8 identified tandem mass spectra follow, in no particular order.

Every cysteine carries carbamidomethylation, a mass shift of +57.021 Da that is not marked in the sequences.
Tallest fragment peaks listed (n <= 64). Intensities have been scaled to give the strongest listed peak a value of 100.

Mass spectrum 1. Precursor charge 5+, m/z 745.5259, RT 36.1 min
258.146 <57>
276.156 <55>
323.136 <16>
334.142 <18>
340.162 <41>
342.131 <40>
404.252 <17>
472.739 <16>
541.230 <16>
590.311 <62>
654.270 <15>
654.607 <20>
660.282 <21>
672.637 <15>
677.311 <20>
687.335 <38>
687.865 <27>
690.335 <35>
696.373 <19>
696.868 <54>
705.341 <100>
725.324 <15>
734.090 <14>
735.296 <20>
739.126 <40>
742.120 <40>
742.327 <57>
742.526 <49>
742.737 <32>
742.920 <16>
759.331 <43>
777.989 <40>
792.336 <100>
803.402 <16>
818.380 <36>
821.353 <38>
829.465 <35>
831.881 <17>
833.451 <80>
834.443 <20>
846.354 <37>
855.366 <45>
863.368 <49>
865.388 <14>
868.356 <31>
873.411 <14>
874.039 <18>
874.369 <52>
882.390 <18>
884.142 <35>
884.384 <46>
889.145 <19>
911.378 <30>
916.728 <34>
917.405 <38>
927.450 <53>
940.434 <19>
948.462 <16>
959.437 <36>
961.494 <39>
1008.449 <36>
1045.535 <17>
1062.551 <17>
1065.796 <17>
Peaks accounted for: 276.156 y2 +EK, 404.252 y3 +K, 590.311 y5 +GE, 705.341 y6 +D, 833.451 y7 +K, 961.494 y8 +Q, 1062.551 y9 +T, 818.380 y14^2, 882.390 y15^2 +Q, 1008.449 y17^2 +HD, 672.637 y17^3, 874.039 y23^3, 916.728 y24^3 +K, 677.311 b5, 792.336 b6 +D, 863.368 b7 +A, 725.324 b12^2, 654.270 b17^3, 777.989 b20^3 +QNE, 258.146 y2-H2O, 687.335 y6-H2O, 472.739 y8-NH3^2, 1045.535 y9-NH3, 873.411 y15-H2O^2, 660.282 b5-NH3, 846.354 b7-NH3, 959.437 b8-NH3, 742.120 prec-NH3^5, 334.142 internal-FDA, 654.607 b17^3 iso1, 742.327 prec-NH3^5 iso1, 742.526 prec-NH3^5 iso2, 874.369 y23^3 iso1
Hits: {"[Acetyl]-MNNKFDALKDDDSGDHDQNEENSTQKDGEKEK": "very high"}
Modified residues: acetylation on the N-terminus
Cleavages seen: 17 of 31
Residues whose order the peaks leave open: M1-F5, S13-D15, H16-D17, N19-E20, E21-S23, G28-E29, E31-K32

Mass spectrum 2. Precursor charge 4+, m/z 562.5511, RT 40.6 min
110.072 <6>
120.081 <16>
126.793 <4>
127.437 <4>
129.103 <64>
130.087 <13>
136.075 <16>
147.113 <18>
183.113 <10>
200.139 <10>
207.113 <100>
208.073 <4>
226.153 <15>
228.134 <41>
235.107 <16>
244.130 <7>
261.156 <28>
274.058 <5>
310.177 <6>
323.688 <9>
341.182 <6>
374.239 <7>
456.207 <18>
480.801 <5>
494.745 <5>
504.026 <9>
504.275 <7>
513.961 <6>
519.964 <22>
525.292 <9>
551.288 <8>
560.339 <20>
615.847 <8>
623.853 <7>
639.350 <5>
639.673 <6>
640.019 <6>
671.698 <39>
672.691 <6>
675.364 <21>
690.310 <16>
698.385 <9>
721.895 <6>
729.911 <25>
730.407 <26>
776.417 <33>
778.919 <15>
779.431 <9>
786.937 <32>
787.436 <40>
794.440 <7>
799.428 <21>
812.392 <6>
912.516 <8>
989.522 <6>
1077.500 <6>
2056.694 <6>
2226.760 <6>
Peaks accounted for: 147.113 y1 +K, 261.156 y2 +N, 374.239 y3 +I, 560.339 y5 +SV, 675.364 y6 +D, 776.417 y7 +T, 989.522 y9 +NV, 615.847 y11^2 +KL, 729.911 y13^2 +LD, 129.103 y1-H2O, 130.087 y1-NH3, 244.130 y2-NH3, 120.081 immonium F, 730.407 y13^2 iso1
Hits: {"[Carbamyl]-FENKINLDKLNVTDSVINK": "high"}
Modified residues: carbamylation on the N-terminus
Cleavages seen: 9 of 18
Residues whose order the peaks leave open: F1-N6, L7-D8, K9-L10, N11-V12, S15-V16

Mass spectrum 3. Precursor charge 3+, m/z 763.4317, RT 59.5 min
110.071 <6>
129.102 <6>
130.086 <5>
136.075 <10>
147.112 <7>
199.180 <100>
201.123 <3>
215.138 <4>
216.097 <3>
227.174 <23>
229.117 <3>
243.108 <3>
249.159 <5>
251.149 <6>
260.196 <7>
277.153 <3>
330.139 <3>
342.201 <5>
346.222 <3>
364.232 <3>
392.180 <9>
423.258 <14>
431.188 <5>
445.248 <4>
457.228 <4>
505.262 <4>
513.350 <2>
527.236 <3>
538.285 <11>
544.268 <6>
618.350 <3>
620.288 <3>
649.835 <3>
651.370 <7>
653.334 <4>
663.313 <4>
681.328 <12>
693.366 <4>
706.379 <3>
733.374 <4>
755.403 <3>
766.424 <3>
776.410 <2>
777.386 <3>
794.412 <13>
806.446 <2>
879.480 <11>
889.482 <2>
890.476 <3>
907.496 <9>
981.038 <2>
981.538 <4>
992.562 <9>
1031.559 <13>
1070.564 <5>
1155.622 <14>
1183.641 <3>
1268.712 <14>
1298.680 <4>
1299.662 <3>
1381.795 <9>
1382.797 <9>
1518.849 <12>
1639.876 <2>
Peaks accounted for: 147.112 y1 +K, 260.196 y2 +L, 423.258 y3 +Y, 538.285 y4 +D, 651.370 y5 +L, 879.480 y7 +DL, 992.562 y8 +L, 1155.622 y9 +Y, 1268.712 y10 +L, 1381.795 y11 +L, 1518.849 y12 +H, 981.038 y16^2, 1031.559 y17^2 +T, 227.174 b2 +II, 907.496 b8, 129.102 y1-H2O, 130.086 y1-NH3, 889.482 b8-H2O, 890.476 b8-NH3, 445.248 b8-H2O^2, 199.180 a2, 201.123 internal-LD-CO, 215.138 internal-IT, 216.097 internal-SQ, 229.117 internal-LD, 243.108 internal-QN, 249.159 internal-LY-CO, 251.149 internal-IH, 277.153 internal-LY, 330.139 internal-SQN, 342.201 internal-LDL, 364.232 internal-IHL, 392.180 internal-YLD, 431.188 internal-TSQN, 457.228 internal-DLLD, 505.262 internal-LYLD, 110.071 immonium H, 136.075 immonium Y, 981.538 y16^2 iso1, 1382.797 y11 iso1
Hits: {"IITSQNIHLLYLDLLDYLK": "very high"}
Modified residues: none
Cleavages seen: 13 of 18
Residues whose order the peaks leave open: S4-I7, D13-L14

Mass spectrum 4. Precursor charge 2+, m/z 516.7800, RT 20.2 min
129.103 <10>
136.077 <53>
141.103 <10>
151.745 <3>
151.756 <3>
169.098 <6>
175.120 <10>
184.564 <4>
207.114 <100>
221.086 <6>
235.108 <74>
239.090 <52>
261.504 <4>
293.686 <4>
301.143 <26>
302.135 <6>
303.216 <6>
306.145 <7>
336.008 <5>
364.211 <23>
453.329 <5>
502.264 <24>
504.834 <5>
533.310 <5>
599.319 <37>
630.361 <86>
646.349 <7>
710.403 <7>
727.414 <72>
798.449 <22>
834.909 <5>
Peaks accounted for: 303.216 y2 +RK, 533.310 y4 +TE, 630.361 y5 +P, 727.414 y6 +P, 364.211 y6^2, 798.449 y7 +A, 235.108 b2 +AY, 306.145 b3 +A, 129.103 y1-H2O, 207.114 a2, 141.103 internal-AP-CO, 169.098 internal-AP, 136.077 immonium Y
Hits: {"AYAPPTERK": "very high"}
Modified residues: none
Cleavages seen: 5 of 8
Residues whose order the peaks leave open: A1-Y2, T6-E7, R8-K9

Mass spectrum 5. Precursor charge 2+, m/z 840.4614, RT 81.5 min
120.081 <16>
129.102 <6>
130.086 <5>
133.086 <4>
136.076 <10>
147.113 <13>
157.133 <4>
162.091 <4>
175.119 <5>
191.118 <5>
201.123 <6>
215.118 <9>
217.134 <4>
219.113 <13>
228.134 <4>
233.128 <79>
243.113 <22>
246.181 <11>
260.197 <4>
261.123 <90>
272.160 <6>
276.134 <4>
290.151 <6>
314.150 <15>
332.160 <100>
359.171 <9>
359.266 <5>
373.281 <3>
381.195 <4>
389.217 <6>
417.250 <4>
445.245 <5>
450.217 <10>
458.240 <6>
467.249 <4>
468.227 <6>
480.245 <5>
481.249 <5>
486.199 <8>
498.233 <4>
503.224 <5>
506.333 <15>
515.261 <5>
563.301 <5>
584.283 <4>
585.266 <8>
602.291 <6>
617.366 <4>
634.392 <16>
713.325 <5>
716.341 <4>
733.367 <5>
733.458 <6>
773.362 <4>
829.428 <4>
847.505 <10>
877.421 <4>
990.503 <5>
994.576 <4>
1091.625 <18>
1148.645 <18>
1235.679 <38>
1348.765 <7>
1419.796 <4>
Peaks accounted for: 147.113 y1 +K, 246.181 y2 +V, 359.266 y3 +L, 506.333 y4 +F, 634.392 y5 +Q, 733.458 y6 +V, 847.505 y7 +N, 994.576 y8 +F, 1091.625 y9 +P, 1148.645 y10 +G, 1235.679 y11 +S, 1348.765 y12 +I, 1419.796 y13 +A, 261.123 b2 +[Acetyl]-AF, 332.160 b3 +A, 445.245 b4 +I, 129.102 y1-H2O, 130.086 y1-NH3, 617.366 y5-NH3, 243.113 b2-H2O, 314.150 b3-H2O, 233.128 a2, 417.250 a4, 191.118 internal-FA-CO, 201.123 internal-IS, 219.113 internal-FA, 228.134 internal-VQ, 272.160 internal-AIS, 276.134 internal-QF, 359.171 internal-PFN, 389.217 internal-QFL, 458.240 internal-PFNV, 733.367 internal-PFNVQF, 120.081 immonium F
Hits: {"[Acetyl]-AFAISGPFNVQFLVK": "very high"}
Modified residues: acetylation on the N-terminus
Cleavages seen: 13 of 14
Residues whose order the peaks leave open: A1-F2

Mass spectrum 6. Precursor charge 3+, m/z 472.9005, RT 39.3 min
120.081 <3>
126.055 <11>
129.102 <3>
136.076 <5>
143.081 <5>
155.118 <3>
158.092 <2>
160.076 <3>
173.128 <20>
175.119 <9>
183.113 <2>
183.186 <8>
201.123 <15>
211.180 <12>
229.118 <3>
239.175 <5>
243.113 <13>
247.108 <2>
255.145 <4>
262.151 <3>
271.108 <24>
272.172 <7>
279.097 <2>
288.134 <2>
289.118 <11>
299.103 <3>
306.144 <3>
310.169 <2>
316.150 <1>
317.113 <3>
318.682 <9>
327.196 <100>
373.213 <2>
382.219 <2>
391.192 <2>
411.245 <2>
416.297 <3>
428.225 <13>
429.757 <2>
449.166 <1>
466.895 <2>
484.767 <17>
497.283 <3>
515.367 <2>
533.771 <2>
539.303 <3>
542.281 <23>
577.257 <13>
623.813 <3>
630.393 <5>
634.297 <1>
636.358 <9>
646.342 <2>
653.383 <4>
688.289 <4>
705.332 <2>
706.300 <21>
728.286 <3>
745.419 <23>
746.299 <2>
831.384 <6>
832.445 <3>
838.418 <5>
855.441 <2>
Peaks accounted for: 175.119 y1 +R, 272.172 y2 +P, 653.383 y5 +PQR, 327.196 y5^2, 855.441 y7 +SD, 428.225 y7^2, 484.767 y8^2 +I, 542.281 y9^2 +D, 623.813 y10^2 +Y, 449.166 b3 +[Acetyl]-QYD, 158.092 y1-NH3, 255.145 y2-NH3, 411.245 y3-NH3, 539.303 y4-NH3, 636.358 y5-NH3, 318.682 y5-NH3^2, 838.418 y7-NH3, 533.771 y9-NH3^2, 317.113 b2-NH3, 746.299 b6-H2O, 143.081 a1, 306.144 a2, 466.895 prec-H2O^3, 173.128 internal-IS-CO, 183.113 internal-IS-H2O, 201.123 internal-IS, 229.118 internal-DI, 279.097 internal-YD, 316.150 internal-DIS, 382.219 internal-PQR, 136.076 immonium Y
Hits: {"[Acetyl]-QYDISDPQRPR": "very high"}
Modified residues: acetylation on the N-terminus
Cleavages seen: 7 of 10
Residues whose order the peaks leave open: S5-D6, P7-R9

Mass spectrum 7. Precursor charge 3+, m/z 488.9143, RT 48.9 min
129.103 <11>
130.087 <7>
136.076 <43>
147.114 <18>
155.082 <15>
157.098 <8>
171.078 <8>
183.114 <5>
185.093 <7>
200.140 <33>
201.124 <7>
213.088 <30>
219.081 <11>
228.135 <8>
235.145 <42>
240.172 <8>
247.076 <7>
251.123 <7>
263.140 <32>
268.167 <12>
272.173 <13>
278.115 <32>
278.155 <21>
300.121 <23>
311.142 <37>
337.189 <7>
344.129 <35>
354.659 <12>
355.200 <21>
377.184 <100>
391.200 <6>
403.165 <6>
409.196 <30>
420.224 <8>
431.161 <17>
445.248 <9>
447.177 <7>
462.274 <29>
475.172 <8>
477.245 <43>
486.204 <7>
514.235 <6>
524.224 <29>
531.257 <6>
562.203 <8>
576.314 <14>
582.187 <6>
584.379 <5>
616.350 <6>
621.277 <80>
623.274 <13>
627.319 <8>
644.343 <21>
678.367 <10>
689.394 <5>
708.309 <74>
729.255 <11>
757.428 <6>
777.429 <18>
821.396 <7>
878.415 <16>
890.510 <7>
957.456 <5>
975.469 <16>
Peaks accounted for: 147.114 y1 +K, 278.155 y2 +M, 409.196 y3 +M, 524.224 y4 +D, 621.277 y5 +P, 311.142 y5^2, 708.309 y6 +S, 354.659 y6^2, 821.396 y7 +I, 878.415 y8 +G, 975.469 y9 +P, 263.140 b2 +VY, 377.184 b3 +N, 644.343 b6 +IPG, 757.428 b7 +I, 129.103 y1-H2O, 130.087 y1-NH3, 957.456 y9-H2O, 627.319 b6-NH3, 235.145 a2, 616.350 a6, 155.082 internal-PG, 157.098 internal-SP-CO, 183.114 internal-IS-H2O, 185.093 internal-SP, 200.140 internal-NI-CO, 201.124 internal-IS, 213.088 internal-PD, 219.081 internal-DM-CO, 228.135 internal-NI, 247.076 internal-DM, 268.167 internal-IPG, 278.115 internal-YN, 300.121 internal-SPD, 344.129 internal-PDM, 355.200 internal-PGIS, 391.200 internal-YNI, 431.161 internal-SPDM, 475.172 internal-PDMM, 136.076 immonium Y
Hits: {"VYNIPGISPDMMK": "very high"}
Modified residues: none
Cleavages seen: 11 of 12
Residues whose order the peaks leave open: V1-Y2

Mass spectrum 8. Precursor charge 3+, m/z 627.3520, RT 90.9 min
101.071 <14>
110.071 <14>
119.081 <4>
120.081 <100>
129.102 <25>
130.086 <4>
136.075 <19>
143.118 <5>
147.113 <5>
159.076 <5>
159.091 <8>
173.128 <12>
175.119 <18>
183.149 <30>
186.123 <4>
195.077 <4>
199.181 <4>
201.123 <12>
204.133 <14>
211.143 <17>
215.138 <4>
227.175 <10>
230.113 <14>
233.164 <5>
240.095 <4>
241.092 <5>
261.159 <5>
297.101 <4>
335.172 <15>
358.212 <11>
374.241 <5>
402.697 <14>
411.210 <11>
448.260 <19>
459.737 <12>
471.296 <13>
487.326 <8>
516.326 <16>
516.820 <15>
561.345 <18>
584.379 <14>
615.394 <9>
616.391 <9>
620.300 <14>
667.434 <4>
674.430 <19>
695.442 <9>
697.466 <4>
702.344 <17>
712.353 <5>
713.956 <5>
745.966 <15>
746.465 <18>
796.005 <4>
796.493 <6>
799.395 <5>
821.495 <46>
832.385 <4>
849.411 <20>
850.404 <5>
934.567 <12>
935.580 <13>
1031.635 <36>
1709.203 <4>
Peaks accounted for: 147.113 y1 +K, 204.133 y2 +G, 335.172 y3 +M, 448.260 y4 +I, 561.345 y5 +I, 674.430 y6 +L, 821.495 y7 +F, 934.567 y8 +L, 1031.635 y9 +P, 516.326 y9^2, 230.113 b2 +TQ, 358.212 b3 +K, 702.344 b6 +TDQ, 849.411 b7 +F, 129.102 y1-H2O, 130.086 y1-NH3, 186.123 y2-H2O, 832.385 b7-NH3, 183.149 internal-PL-CO, 199.181 internal-LI-CO, 211.143 internal-PL, 227.175 internal-LI, 233.164 internal-LF-CO, 261.159 internal-LF, 374.241 internal-LFL, 471.296 internal-PLFL, 487.326 internal-LFLI, 584.379 internal-PLFLI, 697.466 internal-PLFLII, 101.071 immonium Q, 120.081 immonium F
Hits: {"TQKTDQFPLFLIIMGK": "very high"}
Modified residues: none
Cleavages seen: 12 of 15
Residues whose order the peaks leave open: T1-Q2, T4-Q6

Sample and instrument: The sample was sourced from Homo sapiens. Proteolysis was carried out with trypsin. MS2 fragmentation method: HCD.